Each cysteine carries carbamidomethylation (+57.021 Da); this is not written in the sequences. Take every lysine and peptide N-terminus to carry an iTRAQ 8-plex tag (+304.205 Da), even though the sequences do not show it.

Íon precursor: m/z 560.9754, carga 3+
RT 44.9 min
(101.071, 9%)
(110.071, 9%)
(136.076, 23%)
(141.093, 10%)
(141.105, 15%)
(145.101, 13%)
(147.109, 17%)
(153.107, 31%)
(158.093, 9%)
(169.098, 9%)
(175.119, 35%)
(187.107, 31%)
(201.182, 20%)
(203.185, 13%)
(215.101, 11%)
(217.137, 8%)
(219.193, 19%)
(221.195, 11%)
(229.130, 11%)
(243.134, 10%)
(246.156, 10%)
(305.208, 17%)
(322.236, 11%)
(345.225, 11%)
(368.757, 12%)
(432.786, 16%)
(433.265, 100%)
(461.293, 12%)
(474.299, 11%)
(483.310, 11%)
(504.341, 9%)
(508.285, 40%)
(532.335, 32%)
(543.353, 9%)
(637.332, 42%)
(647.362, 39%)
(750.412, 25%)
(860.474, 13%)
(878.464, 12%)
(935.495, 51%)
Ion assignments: 101.071 = immonium Q, 136.076 = immonium Y, 158.093 = y1-NH3, 175.119 = y1, 187.107 = internal VN[Deamidated]-CO, 215.101 = internal VN[Deamidated], 229.130 = y2-NH3, 243.134 = internal LE, 246.156 = y2, 345.225 = y3, 433.265 = b1, 504.341 = a2, 508.285 = y4, 532.335 = b2, 637.332 = y5, 647.362 = b3, 750.412 = y6, 860.474 = b6, 878.464 = y8, 935.495 = y9
Best match: QVN[Deamidated]VGGALEYVAR
Certainty: very high, 99%
Modifications: deamidation on N3 | Molecular formula: C67[13C]7H121N20[15N]O23 | Theoretical neutral mass: 1679.9149 Da | Bond coverage: 12 of 12 | Stretches of unproven order: none

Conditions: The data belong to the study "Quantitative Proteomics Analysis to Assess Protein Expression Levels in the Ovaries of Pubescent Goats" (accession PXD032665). Species of origin: Capra hircus. Sample details: strain: Anhui white goat; material: ovary; itraq mix: prepubertal and pubertal ovaries. The digestion used trypsin. Acquisition was done on Q Exactive HF.